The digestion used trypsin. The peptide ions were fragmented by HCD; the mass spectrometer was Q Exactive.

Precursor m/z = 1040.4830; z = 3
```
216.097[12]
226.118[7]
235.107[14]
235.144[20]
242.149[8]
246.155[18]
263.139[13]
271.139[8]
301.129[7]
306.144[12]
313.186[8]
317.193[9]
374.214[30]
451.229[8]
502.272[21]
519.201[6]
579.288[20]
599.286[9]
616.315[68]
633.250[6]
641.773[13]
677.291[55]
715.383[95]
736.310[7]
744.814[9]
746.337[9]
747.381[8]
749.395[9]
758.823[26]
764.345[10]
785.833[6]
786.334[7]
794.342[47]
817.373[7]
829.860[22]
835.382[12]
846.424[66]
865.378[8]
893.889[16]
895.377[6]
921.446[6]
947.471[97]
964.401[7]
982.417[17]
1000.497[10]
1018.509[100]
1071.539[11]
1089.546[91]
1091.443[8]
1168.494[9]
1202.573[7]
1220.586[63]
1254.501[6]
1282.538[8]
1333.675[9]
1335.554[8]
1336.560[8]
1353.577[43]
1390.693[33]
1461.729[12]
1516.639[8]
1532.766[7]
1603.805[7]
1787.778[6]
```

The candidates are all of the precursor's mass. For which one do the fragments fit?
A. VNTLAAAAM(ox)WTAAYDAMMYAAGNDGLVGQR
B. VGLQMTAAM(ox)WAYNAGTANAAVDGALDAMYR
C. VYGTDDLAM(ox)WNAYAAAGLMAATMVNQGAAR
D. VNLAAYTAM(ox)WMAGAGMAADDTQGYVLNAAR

Selected: C, VYGTDDLAM(ox)WNAYAAAGLMAATMVNQGAAR. Count the b and y ions that match: 1 for A, 0 for B, 24 for C and 2 for D.

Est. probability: 0.99
Explained peaks:
246.155 y2
317.193 y3
374.214 y4
502.272 y5
616.315 y6
715.383 y7
846.424 y8
947.471 y9
1018.509 y10
1089.546 y11
1220.586 y12
1333.675 y13
1390.693 y14
1461.729 y15
1532.766 y16
1603.805 y17
263.139 b2
764.345 b7
835.382 b8
982.417 b9
1168.494 b10
1282.538 b11
1353.577 b12
1516.639 b13
599.286 y6-17
1000.497 y10-18
1071.539 y11-18
1202.573 y12-18
633.250 b6-18
746.337 b7-18
817.373 b8-18
964.401 b9-18
1335.554 b12-18
1336.560 b12-17
235.144 a2
235.107 internal-AY
242.149 internal-AGL
271.139 internal-AAAG
301.129 internal-WN
306.144 internal-AYA
313.186 internal-AAGL
519.201 internal-AM(ox)WN